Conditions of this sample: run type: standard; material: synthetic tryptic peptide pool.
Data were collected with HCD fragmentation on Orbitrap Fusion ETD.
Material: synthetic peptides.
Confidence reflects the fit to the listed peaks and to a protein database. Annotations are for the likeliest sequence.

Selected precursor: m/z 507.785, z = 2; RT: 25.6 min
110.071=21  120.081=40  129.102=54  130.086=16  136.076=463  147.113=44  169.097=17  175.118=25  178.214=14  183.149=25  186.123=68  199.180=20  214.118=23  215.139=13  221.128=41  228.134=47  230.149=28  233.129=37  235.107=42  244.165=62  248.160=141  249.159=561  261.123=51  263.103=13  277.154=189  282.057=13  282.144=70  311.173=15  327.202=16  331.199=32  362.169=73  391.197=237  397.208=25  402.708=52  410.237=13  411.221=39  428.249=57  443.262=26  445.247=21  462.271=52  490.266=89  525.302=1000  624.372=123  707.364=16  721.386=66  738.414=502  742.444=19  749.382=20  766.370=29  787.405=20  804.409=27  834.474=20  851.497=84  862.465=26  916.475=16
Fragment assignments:
147.11 y1
244.17 y2
331.20 y3
428.25 y4
525.30 y5
624.37 y6
738.41 y7
851.50 y8
277.15 b2
391.20 b3
490.27 b4
129.10 y1-H2O
130.09 y1-NH3
410.24 y4-H2O
411.22 y4-NH3
721.39 y7-NH3
834.47 y8-NH3
249.16 a2
462.27 a4
186.12 internal NV-CO
214.12 internal NV
228.13 internal LN
282.14 internal PPS
311.17 internal NVP
327.20 internal LNV
136.08 imm. Y
Plausible peptides:
1. YLNVPPSPK - 99%
Molecular formula: C48H75N11O13 | Share of listed intensity explained: 81% | Residues whose order the peaks leave open: none